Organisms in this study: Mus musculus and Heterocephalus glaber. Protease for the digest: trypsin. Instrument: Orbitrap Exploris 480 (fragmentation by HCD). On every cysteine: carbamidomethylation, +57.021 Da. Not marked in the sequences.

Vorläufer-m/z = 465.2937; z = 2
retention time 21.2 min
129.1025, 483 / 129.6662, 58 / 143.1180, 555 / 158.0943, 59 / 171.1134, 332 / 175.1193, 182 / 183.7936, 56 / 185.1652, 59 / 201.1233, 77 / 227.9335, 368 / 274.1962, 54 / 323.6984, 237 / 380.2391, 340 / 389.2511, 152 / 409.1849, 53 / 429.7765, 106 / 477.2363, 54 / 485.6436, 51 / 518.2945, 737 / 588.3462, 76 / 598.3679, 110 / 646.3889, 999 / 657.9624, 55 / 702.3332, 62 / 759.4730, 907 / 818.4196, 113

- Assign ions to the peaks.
  143.1180 a2; 158.0943 y1-17; 171.1134 b2; 175.1193 y1; 323.6984 y5^2+; 380.2391 y6^2+; 389.2511 y3; 429.7765 y7^2+; 518.2945 y4; 646.3889 y5; 759.4730 y6

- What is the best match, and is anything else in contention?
  AVIKETLR - 99%

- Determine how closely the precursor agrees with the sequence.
  That is an error of +2.5 ppm, since the calculated m/z is 465.2926.

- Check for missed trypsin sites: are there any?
  The number of missed sites is 1: after K4.